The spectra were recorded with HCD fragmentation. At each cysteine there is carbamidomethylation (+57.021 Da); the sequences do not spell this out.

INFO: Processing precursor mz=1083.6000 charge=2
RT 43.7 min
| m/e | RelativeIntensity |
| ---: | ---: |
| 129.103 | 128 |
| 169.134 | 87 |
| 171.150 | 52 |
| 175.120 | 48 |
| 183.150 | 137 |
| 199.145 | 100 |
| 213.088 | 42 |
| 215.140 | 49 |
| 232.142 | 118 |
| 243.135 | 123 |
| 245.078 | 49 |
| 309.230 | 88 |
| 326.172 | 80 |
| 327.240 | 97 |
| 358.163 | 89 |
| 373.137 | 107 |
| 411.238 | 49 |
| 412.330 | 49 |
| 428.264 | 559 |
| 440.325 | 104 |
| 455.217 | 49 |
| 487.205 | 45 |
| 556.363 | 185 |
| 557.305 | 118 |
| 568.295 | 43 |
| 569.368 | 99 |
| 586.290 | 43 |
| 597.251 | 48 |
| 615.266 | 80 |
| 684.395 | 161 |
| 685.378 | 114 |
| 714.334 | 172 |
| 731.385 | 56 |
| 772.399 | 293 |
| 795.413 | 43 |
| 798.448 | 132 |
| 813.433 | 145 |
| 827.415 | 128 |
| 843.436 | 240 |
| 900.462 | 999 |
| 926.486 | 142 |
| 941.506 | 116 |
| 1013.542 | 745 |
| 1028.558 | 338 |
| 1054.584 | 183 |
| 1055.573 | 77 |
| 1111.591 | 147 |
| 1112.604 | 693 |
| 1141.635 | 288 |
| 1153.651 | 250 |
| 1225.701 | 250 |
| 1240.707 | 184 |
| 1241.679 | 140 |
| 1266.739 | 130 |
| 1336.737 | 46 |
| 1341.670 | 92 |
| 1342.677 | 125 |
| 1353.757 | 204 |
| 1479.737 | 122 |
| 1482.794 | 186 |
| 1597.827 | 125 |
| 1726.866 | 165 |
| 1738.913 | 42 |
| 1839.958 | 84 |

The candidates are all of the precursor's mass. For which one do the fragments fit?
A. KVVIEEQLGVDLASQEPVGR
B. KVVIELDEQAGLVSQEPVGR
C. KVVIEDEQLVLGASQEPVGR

C - KVVIEDEQLVLGASQEPVGR. Number of matched b and y ions: 13 for A, 14 for B and 25 for C.

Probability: 0.99
Fragment ions: y1+ at 175.120, y2+ at 232.142, y4+ at 428.264, y5+ at 557.305, y7+ at 772.399, y8+ at 843.436, y9+ at 900.462, y10+ at 1013.542, y11+ at 1112.604, y12+ at 1225.701, y13+ at 1353.757, y14+ at 1482.794, y15+ at 1597.827, y16+ at 1726.866, y17+ at 1839.958, b3+ at 327.240, b4+ at 440.325, b5+ at 569.368, b6+ at 684.395, b7+ at 813.433, b8+ at 941.506, b9+ at 1054.584, b10+ at 1153.651, b11+ at 1266.739, b16+ at 1738.913, y4-NH3+ at 411.238, y13-NH3+ at 1336.737, b3-H2O+ at 309.230, a4+ at 412.330, int. VV-CO at 171.150, int. VV at 199.145, int. IE-CO at 215.140, int. IE at 243.135, int. ED at 245.078, int. EPV at 326.172, int. IED at 358.163, int. DEQ at 373.137, int. IEDE at 487.205